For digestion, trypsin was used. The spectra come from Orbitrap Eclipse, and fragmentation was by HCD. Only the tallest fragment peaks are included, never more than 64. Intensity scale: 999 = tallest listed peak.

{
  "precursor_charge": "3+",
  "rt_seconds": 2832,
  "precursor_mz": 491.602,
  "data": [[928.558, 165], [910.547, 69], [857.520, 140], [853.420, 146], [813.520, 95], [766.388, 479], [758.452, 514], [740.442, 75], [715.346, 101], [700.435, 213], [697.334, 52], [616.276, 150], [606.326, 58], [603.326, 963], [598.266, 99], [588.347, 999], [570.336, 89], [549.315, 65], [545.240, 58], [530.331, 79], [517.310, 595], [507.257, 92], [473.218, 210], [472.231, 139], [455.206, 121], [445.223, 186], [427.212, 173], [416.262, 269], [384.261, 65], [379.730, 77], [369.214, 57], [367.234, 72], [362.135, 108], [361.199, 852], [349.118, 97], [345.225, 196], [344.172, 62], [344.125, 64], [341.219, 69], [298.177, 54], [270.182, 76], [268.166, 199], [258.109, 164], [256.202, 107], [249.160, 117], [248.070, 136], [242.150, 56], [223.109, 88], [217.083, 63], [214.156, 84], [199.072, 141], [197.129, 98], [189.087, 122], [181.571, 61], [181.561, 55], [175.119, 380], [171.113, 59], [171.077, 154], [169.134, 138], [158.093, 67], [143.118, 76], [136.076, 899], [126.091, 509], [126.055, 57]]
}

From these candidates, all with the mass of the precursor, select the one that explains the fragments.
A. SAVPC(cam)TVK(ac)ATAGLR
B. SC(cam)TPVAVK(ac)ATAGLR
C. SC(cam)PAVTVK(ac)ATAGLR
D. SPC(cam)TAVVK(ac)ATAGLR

It's B: SC(cam)TPVAVK(ac)ATAGLR.

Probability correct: 99%
Assignments: 588.347 = y6; 517.310 = y5; 758.452 = y7; 126.091 = K(ac)-NH3 immonium; 175.119 = y1; 416.262 = y4; 268.166 = int. PVA; 345.225 = y3; 928.558 = y9; 616.276 = b6; 857.520 = y8; 248.070 = b2; 715.346 = b7; 598.266 = b6-H2O; 349.118 = b3; 570.336 = y6-H2O; 379.730 = y7++; 143.118 = K(ac) immonium; 270.182 = int. VAV; 740.442 = y7-H2O; 367.234 = int. PVAV; 910.547 = y9-H2O; 341.219 = int. AVK(ac); 158.093 = y1-NH3; 545.240 = b5; 369.214 = int. TPVA; 242.150 = int. AGL; 298.177 = int. TPV; 697.334 = b7-H2O